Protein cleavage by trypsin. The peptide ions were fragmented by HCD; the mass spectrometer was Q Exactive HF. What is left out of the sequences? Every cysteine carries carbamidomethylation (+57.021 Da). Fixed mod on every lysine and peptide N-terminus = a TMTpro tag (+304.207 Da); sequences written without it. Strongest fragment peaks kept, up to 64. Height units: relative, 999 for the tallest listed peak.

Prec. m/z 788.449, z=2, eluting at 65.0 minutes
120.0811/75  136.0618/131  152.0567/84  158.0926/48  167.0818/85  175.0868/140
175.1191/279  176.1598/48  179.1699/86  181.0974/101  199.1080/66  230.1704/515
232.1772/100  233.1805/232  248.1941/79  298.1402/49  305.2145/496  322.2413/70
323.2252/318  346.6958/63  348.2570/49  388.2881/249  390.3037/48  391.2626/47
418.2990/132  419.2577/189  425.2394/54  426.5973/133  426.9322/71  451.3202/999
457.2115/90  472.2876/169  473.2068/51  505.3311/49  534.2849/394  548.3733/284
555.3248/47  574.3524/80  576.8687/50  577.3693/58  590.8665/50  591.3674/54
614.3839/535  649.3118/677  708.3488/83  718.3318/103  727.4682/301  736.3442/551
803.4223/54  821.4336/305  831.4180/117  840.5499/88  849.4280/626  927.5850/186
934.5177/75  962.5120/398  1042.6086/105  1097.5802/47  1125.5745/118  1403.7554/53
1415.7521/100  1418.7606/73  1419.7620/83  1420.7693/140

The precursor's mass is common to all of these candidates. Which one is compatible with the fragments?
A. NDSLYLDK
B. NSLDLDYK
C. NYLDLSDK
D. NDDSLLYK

D fits best.

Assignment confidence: 99%
Assigned peaks:
mz,ion
451.3202,y1
649.3118,b3
849.4280,b5
736.3442,b4
614.3839,y2
305.2145,tag ion
962.5120,b6
534.2849,b2
821.4336,a5
727.4682,y3
419.2577,b1
927.5850,y5
1125.5745,b7
831.4180,b5-18
1042.6086,y6
718.3318,b4-18
840.5499,y4
708.3488,a4
934.5177,a6
391.2626,a1
1097.5802,a7